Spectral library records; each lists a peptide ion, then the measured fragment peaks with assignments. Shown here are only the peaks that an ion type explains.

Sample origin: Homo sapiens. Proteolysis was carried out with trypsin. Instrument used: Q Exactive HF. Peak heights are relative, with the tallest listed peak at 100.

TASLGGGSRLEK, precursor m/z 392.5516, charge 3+
115.051   2 "int(GG)"
129.103   19 "y1-H2O"
130.087   12 "y1-NH3"
131.081   3 "int(AS-CO)"
143.119   2 "int(LG-CO)"
145.098   100 "a2"
147.113   14 "y1"
155.081   3 "b2-H2O"
159.077   4 "int(AS)"
171.113   3 "int(LG)"
173.093   32 "b2"
173.129   98 "int(SL-CO)"
183.113   4 "int(SL-H2O)"
201.124   14 "int(SL)"
242.115   4 "b3-H2O"
258.146   4 "y2-H2O"
260.126   3 "b3"
373.714   7 "y7++"
402.224   30 "y8++"
458.767   11 "y9++"
502.283   8 "y10++"
632.371   2 "y5"
689.396   6 "y6"
729.394   2 "y7-NH3"
746.419   16 "y7"
785.430   5 "y8-H2O"
786.418   9 "y8-NH3"
803.440   99 "y8"
916.527   3 "y9"
Confidence: almost certain, 99%

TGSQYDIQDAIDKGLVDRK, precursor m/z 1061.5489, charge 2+
129.103   14 "y1-H2O"
136.077   15 "Imm-Y"
147.114   11 "y1"
159.078   11 "b2"
216.099   16 "int(SQ)"
303.215   54 "y2"
356.157   22 "b4-H2O"
374.169   27 "b4"
418.246   16 "y3"
509.238   11 "a5"
517.313   17 "y4"
537.234   13 "b5"
634.248   17 "b6-H2O"
652.262   56 "b6"
687.421   63 "y6"
735.924   16 "y13++"
737.350   11 "a7"
747.334   11 "b7-H2O"
765.351   20 "b7"
815.515   100 "y7"
874.971   20 "y15++"
893.410   12 "b8"
930.535   62 "y8"
982.510   19 "y17++"
988.495   10 "b18++"
1002.506   9 "y18-NH3++"
1008.436   19 "b9"
1011.029   10 "y18++"
1052.550   57 "precursor-H2O++"
1053.038   84 "precursor-NH3++"
1079.481   12 "b10"
1114.668   66 "y10"
1192.557   9 "b11"
1212.676   9 "y11-NH3"
1229.691   64 "y11"
1307.598   10 "b12"
1339.744   15 "y12-H2O"
1357.749   78 "y12"
1470.837   57 "y13"
1568.836   8 "y14-NH3"
1585.873   57 "y14"
1748.942   19 "y15"
1819.888   17 "b17"
Confidence: almost certain, 99%

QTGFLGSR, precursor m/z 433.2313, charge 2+
112.088   9 "Imm-R-NH3"
120.081   100 "Imm-F"
158.093   16 "y1-NH3"
171.114   5 "int(LG)"
175.120   53 "y1"
177.103   19 "int(GF-CO)"
202.120   7 "a2"
205.099   4 "int(GF)"
212.104   16 "b2-H2O"
213.089   5 "b2-NH3"
258.147   5 "int(LGS)"
262.154   4 "y2"
302.147   10 "y3-NH3"
319.174   67 "y3"
415.228   20 "y4-NH3"
424.227   37 "precursor-H2O++"
579.327   13 "y5"
636.348   77 "y6"
737.397   19 "y7"
Confidence: almost certain, 99%